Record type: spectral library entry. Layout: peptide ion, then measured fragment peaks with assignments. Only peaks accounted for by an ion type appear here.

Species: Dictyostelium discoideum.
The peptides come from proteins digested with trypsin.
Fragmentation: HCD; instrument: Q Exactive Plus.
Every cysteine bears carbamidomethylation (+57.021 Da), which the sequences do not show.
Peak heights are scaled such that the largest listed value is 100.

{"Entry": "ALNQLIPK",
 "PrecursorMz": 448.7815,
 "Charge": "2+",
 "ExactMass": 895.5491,
 "peaks": [[129.103,13,"y1-H2O"],[130.087,6,"y1-NH3"],[147.113,17,"y1"],[157.134,80,"a2"],[185.129,29,"b2"],[214.155,3,"int. QL-CO"],[226.155,13,"y2-H2O"],[228.134,4,"int. LN"],[242.150,3,"int. QL"],[243.109,43,"int. NQ"],[244.166,100,"y2"],[299.172,4,"b3"],[355.234,2,"int. QLI"],[356.193,43,"int. LNQ"],[356.721,6,"y6++"],[357.250,14,"y3"],[410.204,3,"b4-NH3"],[413.263,6,"y7++"],[427.228,5,"b4"],[440.271,3,"precursor-NH3++"],[469.277,12,"int. LNQL"],[470.336,7,"y4"],[512.320,2,"a5"],[523.288,5,"b5-NH3"],[540.315,11,"b5"],[581.366,2,"y5-NH3"],[598.391,6,"y5"],[636.372,7,"b6-NH3"],[653.400,14,"b6"],[695.409,4,"y6-NH3"],[712.435,63,"y6"]]}
Confidence: confident

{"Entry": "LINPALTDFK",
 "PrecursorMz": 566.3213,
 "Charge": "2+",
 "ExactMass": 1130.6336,
 "peaks": [[129.103,23,"y1-H2O"],[130.086,8,"y1-NH3"],[141.102,6,"int. PA-CO"],[147.113,15,"y1"],[169.098,13,"int. PA"],[197.129,3,"int. LT-H2O"],[199.181,100,"a2"],[212.103,13,"int. NP"],[215.139,3,"int. LT"],[227.176,54,"b2"],[228.134,6,"int. IN"],[282.180,3,"int. PAL"],[283.141,7,"int. NPA"],[294.181,32,"y2"],[341.219,28,"b3"],[383.230,7,"int. PALT"],[396.223,13,"y7++"],[409.209,6,"y3"],[453.239,25,"y8++"],[498.257,10,"int. PALTD"],[510.256,17,"y4"],[623.341,9,"y5"],[694.380,9,"y6"],[791.431,70,"y7"],[905.474,72,"y8"]]}
Confidence: fairly confident

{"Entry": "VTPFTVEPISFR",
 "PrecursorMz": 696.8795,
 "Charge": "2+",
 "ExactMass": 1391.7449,
 "peaks": [[173.129,15,"a2"],[175.119,9,"y1"],[181.097,1,"int. TP-H2O"],[183.113,2,"b2-H2O"],[199.108,1,"int. TP"],[201.123,14,"b2"],[217.134,31,"int. PF-CO"],[231.114,2,"int. FT-H2O"],[245.129,19,"int. PF"],[249.123,1,"int. FT"],[280.164,3,"b3-H2O"],[298.177,3,"b3"],[322.186,2,"y2"],[328.165,8,"int. TPF-H2O"],[346.177,11,"int. TPF"],[392.196,2,"y3-NH3"],[409.220,4,"y3"],[417.250,1,"a4"],[427.235,5,"b4-H2O"],[445.248,4,"b4"],[546.295,4,"b5"],[574.288,2,"int. PFTVE"],[587.816,14,"y10-H2O++"],[596.822,100,"y10++"],[602.330,4,"y5-NH3"],[619.357,38,"y5"],[627.356,1,"b6-H2O"],[645.362,4,"b6"],[687.870,6,"precursor-H2O++"],[730.392,1,"y6-H2O"],[748.399,23,"y6"],[774.407,1,"b7"],[847.468,18,"y7"],[948.515,33,"y8"],[1095.588,11,"y9"],[1192.637,15,"y10"]]}
Confidence: confident

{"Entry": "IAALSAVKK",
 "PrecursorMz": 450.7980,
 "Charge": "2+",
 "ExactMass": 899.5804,
 "peaks": [[129.103,98,"y1-H2O"],[130.086,13,"y1-NH3"],[147.112,23,"y1"],[157.134,93,"a2"],[185.129,100,"b2"],[228.170,6,"a3"],[256.166,29,"b3"],[257.197,6,"y2-H2O"],[275.208,28,"y2"],[358.738,6,"y7++"],[532.347,51,"y5"],[645.432,11,"y6"],[716.466,96,"y7"],[787.507,60,"y8"]]}
Confidence: confident

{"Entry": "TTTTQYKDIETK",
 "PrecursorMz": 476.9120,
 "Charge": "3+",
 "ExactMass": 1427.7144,
 "peaks": [[129.103,48,"y1-H2O"],[130.086,74,"y1-NH3"],[136.076,24,"Y immonium"],[147.113,20,"y1"],[175.108,45,"a2"],[185.092,18,"b2-H2O"],[203.103,60,"b2"],[215.139,18,"int. IE-CO"],[230.113,5,"int. TQ"],[230.150,5,"y2-H2O"],[231.098,19,"int. ET"],[243.134,17,"int. IE"],[248.160,38,"y2"],[292.166,4,"int. YK"],[358.161,3,"int. DIE"],[359.194,6,"y3-H2O"],[367.210,3,"y6++"],[448.742,3,"y7++"],[470.908,31,"precursor-H2O+++"],[490.289,12,"y4"],[563.292,12,"y9++"],[604.814,6,"y10-H2O++"],[605.317,21,"y5"],[613.818,100,"y10++"],[664.339,19,"y11++"],[733.410,6,"y6"],[896.476,12,"y7"]]}
Confidence: confident